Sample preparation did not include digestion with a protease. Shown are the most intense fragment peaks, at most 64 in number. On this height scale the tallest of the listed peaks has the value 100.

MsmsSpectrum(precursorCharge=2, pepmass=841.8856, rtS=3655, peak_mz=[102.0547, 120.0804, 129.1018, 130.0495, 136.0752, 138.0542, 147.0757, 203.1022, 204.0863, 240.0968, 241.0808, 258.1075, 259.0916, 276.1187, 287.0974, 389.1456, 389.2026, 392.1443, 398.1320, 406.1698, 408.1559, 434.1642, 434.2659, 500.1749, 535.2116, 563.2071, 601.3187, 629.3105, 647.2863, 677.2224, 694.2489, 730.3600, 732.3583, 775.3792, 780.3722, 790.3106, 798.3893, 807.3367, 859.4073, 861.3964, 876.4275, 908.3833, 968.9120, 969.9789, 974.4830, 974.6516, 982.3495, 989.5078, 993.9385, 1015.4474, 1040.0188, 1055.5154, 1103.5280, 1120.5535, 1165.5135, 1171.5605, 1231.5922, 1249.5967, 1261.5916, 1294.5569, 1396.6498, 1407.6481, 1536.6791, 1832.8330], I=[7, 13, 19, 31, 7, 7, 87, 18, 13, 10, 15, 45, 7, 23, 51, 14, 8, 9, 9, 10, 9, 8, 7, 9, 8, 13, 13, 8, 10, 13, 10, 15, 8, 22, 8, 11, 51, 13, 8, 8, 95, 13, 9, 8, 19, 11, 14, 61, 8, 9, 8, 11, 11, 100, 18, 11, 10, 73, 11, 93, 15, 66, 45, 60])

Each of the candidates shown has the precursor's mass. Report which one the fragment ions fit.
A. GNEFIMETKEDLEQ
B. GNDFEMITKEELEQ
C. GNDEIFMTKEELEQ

Best fit: B
Looking at matched b and y ions, we get 6 for A, 20 for B and 14 for C.

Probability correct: 99%
Assigned peaks: [(147.08, "y1"), (276.12, "y2"), (389.20, "y3"), (647.29, "y5"), (775.38, "y6"), (876.43, "y7"), (989.51, "y8"), (1120.55, "y9"), (1249.60, "y10"), (1396.65, "y11"), (287.10, "b3"), (434.16, "b4"), (563.21, "b5"), (694.25, "b6"), (807.34, "b7"), (908.38, "b8"), (1165.51, "b10"), (1294.56, "b11"), (1407.65, "b12"), (1536.68, "b13"), (130.05, "y1-NH3"), (258.11, "y2-H2O"), (259.09, "y2-NH3"), (859.41, "y7-NH3"), (1103.53, "y9-NH3"), (1231.59, "y10-H2O"), (677.22, "b6-NH3"), (790.31, "b7-NH3"), (406.17, "a4"), (535.21, "a5"), (392.14, "int(DFE)"), (408.16, "int(FEM)"), (102.05, "immonium E"), (120.08, "immonium F")]